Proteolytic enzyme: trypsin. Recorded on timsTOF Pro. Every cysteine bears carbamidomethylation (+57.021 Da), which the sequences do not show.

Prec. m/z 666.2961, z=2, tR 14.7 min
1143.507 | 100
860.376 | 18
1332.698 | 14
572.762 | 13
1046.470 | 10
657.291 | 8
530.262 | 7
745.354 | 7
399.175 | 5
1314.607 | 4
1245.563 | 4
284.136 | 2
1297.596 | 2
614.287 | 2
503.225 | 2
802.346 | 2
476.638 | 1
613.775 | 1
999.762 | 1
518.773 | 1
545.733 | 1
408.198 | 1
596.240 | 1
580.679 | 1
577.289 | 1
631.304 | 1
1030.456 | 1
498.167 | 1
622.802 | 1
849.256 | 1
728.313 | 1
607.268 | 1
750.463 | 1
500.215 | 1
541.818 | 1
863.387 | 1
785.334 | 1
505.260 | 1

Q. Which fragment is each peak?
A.
* 530.262 = y(4)
* 745.354 = y(6)
* 860.376 = y(7)
* 1046.470 = y(8)
* 1143.507 = y(9)
* 802.346 = b(7)
* 728.313 = y(6)-17
* 613.775 = y(10)-18^2
* 657.291 = precursor-18^2
* 500.215 = internal TPWD

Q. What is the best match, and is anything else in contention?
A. {"STPWDSQPEER": "almost certain"}

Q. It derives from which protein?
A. Uncharacterized protein (L915_20494, W2FR55), residues 62 to 72 (shared; other genes: 2).

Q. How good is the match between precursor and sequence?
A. Taking 666.2968 as the calculated m/z, the error equals -1.0 ppm.

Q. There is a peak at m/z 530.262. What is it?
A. Identity of m/z 530.262: y(4) - the last 4 residues (PEER), charge 1+.